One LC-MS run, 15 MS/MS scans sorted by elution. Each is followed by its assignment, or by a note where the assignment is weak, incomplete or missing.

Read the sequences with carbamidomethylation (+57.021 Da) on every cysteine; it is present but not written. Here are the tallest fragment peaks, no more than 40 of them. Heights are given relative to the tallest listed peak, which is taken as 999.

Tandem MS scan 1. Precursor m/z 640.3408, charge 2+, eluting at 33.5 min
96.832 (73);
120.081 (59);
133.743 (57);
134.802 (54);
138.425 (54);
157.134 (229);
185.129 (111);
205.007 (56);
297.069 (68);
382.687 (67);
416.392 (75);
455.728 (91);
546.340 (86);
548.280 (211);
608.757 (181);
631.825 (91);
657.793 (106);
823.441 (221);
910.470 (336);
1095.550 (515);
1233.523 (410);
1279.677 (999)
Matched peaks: [(157.13, "a2"), (185.13, "b2"), (546.34, "y5"), (548.28, "y12^2+"), (631.83, "precursor-NH3^2+"), (823.44, "y8"), (910.47, "y9"), (1095.55, "y12"), (1279.68, "precursor")]
Putative peptide: ALGGASGGYTAARK 0.90
Monoisotopic mass: 1278.6680 Da
Error: -0.8 ppm
Observed mass: 1278.667 Da

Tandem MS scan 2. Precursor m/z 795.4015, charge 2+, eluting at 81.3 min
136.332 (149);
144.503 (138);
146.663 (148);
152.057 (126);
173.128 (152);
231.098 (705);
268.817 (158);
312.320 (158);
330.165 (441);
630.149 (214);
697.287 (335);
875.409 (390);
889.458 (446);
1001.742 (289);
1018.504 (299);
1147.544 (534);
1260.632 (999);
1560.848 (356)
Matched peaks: [(231.10, "b2"), (330.17, "b3"), (889.46, "y9"), (1018.50, "y10"), (1147.54, "y11"), (1260.63, "y12")]
Putative peptide: TEVIEESEGEVAGIK 0.90
Monoisotopic mass: 1588.7832 Da
Error: +3.3 ppm
Observed mass: 1588.788 Da

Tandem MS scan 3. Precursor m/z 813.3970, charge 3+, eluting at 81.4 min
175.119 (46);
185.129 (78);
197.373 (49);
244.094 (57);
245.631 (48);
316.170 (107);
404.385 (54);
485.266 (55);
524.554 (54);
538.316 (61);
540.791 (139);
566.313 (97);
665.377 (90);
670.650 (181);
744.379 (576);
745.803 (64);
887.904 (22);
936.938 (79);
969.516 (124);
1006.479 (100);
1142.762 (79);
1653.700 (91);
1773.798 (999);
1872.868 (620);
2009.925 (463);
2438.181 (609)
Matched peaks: [(175.12, "y1"), (185.13, "b2"), (244.09, "int. DQ"), (316.17, "b3"), (485.27, "y10^2+"), (538.32, "a5"), (540.79, "y11-NH3^2+"), (566.31, "b5"), (665.38, "b6"), (744.38, "y8"), (887.90, "b17-NH3^2+"), (936.94, "y19^2+"), (969.52, "y10"), (1773.80, "y18"), (1872.87, "y19"), (2009.93, "y20"), (2438.18, "precursor")]
Putative peptide: ALMIHVGGDNMSDQPKPLGGGGMR 0.90
Monoisotopic mass: 2437.1665 Da
Error: +1.1 ppm
Observed mass: 2437.169 Da

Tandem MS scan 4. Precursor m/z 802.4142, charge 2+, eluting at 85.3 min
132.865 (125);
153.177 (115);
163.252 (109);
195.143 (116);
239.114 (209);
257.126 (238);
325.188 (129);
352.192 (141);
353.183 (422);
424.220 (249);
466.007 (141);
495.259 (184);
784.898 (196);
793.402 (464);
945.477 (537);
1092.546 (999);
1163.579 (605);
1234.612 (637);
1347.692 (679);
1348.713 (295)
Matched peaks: [(239.11, "b2-H2O"), (257.13, "b2"), (352.19, "b3-H2O"), (353.18, "b3-NH3"), (424.22, "b4-NH3"), (495.26, "b5-NH3"), (793.40, "precursor-H2O^2+"), (945.48, "y8"), (1092.55, "y9"), (1163.58, "y10"), (1234.61, "y11"), (1347.69, "y12")]
Putative peptide: QQLAAFSNIEQQAR 0.90
Monoisotopic mass: 1602.8114 Da
Error: +1.5 ppm
Observed mass: 1602.814 Da

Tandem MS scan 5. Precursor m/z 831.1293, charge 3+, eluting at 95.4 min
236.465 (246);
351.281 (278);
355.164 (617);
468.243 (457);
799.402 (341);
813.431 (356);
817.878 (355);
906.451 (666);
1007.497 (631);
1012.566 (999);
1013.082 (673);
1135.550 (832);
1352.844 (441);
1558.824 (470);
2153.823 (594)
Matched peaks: [(468.24, "b4"), (906.45, "y10"), (1007.50, "y11"), (1012.57, "y21^2+"), (1135.55, "y12")]
Putative peptide: LPEQPLAGKPVLIQTSSMGAIGGAR 0.60
Observed mass: 2490.366 Da

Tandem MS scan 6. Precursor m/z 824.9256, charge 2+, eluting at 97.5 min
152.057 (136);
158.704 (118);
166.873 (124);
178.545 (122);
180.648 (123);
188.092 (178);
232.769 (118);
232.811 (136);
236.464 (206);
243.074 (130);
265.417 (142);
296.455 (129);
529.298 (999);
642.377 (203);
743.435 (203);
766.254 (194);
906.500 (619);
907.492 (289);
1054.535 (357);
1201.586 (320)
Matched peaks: [(529.30, "y5"), (642.38, "y6"), (743.44, "y7"), (906.50, "y8")]
Putative peptide: LSDGEQIYTLPLGDK 0.90
Monoisotopic mass: 1647.8356 Da
Error: +0.7 ppm
Observed mass: 1647.837 Da

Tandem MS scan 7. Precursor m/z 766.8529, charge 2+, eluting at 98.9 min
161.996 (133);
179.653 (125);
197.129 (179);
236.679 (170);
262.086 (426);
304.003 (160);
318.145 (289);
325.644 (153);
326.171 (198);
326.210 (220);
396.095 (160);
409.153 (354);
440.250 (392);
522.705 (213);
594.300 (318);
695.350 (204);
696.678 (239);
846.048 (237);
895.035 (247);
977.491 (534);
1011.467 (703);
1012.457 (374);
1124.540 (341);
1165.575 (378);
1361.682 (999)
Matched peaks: [(262.09, "b2"), (409.15, "b3"), (594.30, "y6"), (695.35, "y7"), (1011.47, "y10"), (1124.54, "y11")]
Putative peptide: TCFINMATGGFGTR 0.90
Monoisotopic mass: 1531.6912 Da
Error: +0.1 ppm
Observed mass: 1531.691 Da

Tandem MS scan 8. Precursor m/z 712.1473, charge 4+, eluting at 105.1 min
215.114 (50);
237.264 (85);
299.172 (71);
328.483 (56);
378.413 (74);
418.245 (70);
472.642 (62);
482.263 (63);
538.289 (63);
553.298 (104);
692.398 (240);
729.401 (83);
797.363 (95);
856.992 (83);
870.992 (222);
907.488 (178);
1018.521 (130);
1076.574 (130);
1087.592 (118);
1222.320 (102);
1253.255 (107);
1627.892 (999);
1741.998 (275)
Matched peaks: [(299.17, "b3"), (482.26, "y4"), (553.30, "y11^2+"), (692.40, "y6"), (729.40, "b13^2+"), (870.99, "b16^2+"), (907.49, "y9"), (1087.59, "y11-H2O"), (1627.89, "b15")]
Putative peptide: INAFKPTADRPFVLGLPTGGTPLTAYK 0.90
Monoisotopic mass: 2844.5538 Da
Error: +2.2 ppm
Observed mass: 2844.560 Da

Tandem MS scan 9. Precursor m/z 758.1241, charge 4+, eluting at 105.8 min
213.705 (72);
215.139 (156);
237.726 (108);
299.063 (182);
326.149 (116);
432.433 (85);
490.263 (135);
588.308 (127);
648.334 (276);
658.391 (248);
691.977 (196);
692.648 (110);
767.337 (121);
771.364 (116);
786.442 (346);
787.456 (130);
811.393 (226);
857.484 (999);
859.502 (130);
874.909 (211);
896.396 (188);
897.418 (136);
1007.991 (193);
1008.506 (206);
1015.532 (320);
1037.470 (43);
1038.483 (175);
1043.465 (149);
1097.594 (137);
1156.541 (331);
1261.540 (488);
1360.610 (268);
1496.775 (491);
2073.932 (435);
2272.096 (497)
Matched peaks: [(326.15, "int. PNN"), (658.39, "y6"), (691.98, "b18^3+"), (767.34, "b7"), (786.44, "y7"), (857.48, "y8"), (874.91, "b15^2+"), (896.40, "b8"), (1037.47, "b18^2+"), (1043.47, "b9"), (1156.54, "b10"), (2073.93, "b18")]
Putative peptide: GRASYTMEFLKYDDAPNNVAQAVIEAR 0.90
Monoisotopic mass: 3028.4713 Da
Error: -1.3 ppm
Observed mass: 3028.467 Da

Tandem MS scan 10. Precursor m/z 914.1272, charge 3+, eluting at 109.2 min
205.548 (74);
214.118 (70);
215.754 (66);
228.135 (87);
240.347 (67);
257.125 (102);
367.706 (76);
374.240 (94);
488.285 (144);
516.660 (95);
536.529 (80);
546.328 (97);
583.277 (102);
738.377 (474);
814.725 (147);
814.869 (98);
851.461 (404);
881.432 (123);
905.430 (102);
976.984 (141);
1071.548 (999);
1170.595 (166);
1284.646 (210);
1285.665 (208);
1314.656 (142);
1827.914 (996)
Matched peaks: [(214.12, "int. NV"), (228.14, "int. NI"), (257.13, "int. QAG"), (374.24, "y3"), (488.29, "y4"), (583.28, "b5-NH3"), (738.38, "y6"), (851.46, "y7"), (1071.55, "y9"), (1284.65, "y11")]
Putative peptide: EDKNINLMEQAGLNVGYLSYNVQK 0.90
Monoisotopic mass: 2739.3538 Da
Error: +2.2 ppm
Observed mass: 2739.360 Da

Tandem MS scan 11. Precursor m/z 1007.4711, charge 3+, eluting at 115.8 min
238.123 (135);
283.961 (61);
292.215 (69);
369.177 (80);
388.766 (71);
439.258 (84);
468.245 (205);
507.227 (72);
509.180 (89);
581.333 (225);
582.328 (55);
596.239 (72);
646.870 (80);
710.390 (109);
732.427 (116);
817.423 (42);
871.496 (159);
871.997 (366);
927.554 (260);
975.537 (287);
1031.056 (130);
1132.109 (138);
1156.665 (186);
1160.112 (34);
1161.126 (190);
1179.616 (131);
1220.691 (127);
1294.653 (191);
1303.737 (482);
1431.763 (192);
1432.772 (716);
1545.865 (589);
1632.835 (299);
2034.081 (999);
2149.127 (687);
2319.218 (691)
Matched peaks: [(732.43, "y7"), (975.54, "y9"), (1179.62, "y11"), (1294.65, "y12"), (1632.84, "y15")]
Putative peptide: YDVSSTGTGGGGGEYPLQDGFGWTNGVTLK 0.60
Observed mass: 3019.391 Da
Likely interfering peptide: VGDPVIEFDLPLLEEKAK/2 at m/z 1006.55, with b4 369.18, b5 468.25, b6 581.33, y8 927.55

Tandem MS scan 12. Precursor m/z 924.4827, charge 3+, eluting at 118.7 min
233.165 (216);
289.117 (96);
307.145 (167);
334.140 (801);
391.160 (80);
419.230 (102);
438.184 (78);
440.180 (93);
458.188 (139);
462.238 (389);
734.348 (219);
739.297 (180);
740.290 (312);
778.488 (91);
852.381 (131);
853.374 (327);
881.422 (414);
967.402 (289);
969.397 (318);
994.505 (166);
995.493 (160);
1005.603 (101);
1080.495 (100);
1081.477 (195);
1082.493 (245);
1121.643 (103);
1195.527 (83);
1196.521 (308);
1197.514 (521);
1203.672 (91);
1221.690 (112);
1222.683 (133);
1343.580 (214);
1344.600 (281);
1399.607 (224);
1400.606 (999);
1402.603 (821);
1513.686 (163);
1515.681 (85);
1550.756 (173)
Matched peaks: [(462.24, "y4"), (734.35, "y7"), (778.49, "b7"), (881.42, "y8"), (994.51, "y9"), (1005.60, "b10"), (1203.67, "b12-H2O"), (1221.69, "b12"), (1222.68, "b12 M+1"), (1550.76, "y15")]
Putative peptide: STLLHLLGGLDTPTSGDVIFSGQPMSK 0.90
Monoisotopic mass: 2770.4211 Da
Error: +1.9 ppm
Observed mass: 2770.426 Da

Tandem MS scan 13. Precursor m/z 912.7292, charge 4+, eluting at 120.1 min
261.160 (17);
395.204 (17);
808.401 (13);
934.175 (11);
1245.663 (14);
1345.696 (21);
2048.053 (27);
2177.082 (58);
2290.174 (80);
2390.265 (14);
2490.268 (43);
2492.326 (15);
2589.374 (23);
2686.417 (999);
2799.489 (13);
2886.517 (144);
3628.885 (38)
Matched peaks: [(261.16, "b2"), (395.20, "y3"), (808.40, "y7"), (1245.66, "y22^2+"), (2048.05, "y18"), (2177.08, "y19"), (2290.17, "y20"), (2490.27, "y22"), (2589.37, "y23"), (2686.42, "y24"), (2799.49, "y25"), (2886.52, "y26")]
Putative peptide: IFTEDGVSIPVTVIEVEANRVTQVKDLANDGYR 0.90
Monoisotopic mass: 3646.8843 Da
Error: +0.9 ppm
Observed mass: 3646.888 Da

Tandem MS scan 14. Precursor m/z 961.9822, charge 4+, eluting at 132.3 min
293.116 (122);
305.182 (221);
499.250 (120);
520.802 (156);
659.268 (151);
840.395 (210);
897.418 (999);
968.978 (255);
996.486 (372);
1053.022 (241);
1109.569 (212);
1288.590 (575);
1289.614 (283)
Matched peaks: [(293.12, "int. YE"), (305.18, "y3"), (840.40, "y8"), (897.42, "y9"), (996.49, "y10"), (1288.59, "y12"), (1289.61, "b13")]
Putative peptide: GNYEQNLSAGIAAFRTGNAPAILQVYEVGTATMMASK 0.60
Observed mass: 3843.900 Da

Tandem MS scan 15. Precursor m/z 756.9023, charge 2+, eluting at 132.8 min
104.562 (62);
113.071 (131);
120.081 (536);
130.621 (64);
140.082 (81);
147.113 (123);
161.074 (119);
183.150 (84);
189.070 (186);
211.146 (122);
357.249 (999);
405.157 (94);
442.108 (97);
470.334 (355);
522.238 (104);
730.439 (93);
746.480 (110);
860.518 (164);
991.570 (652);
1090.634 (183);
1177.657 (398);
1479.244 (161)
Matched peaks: [(120.08, "imm(F)"), (147.11, "y1"), (161.07, "a2"), (183.15, "int. LP-CO"), (189.07, "b2"), (211.15, "int. LP"), (357.25, "y3"), (405.16, "b4-H2O"), (470.33, "y4"), (522.24, "b5"), (746.48, "y6"), (860.52, "y7"), (991.57, "y8"), (1090.63, "y9"), (1177.66, "y10")]
Putative peptide: GMFSVMNYLLPLK 0.99
Monoisotopic mass: 1511.7880 Da
Error: +1.3 ppm
Observed mass: 1511.790 Da

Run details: The material is from Salmonella enterica subsp. enterica serovar Typhimurium str. 14028S. Experimental condition: strain: 14028s (NCTC 12023); genotype: wild type; material: whole cell lysate; treatment: growth temperature 20 °C; medium: LB medium. Protease for the digest: trypsin. Recorded on Q Exactive.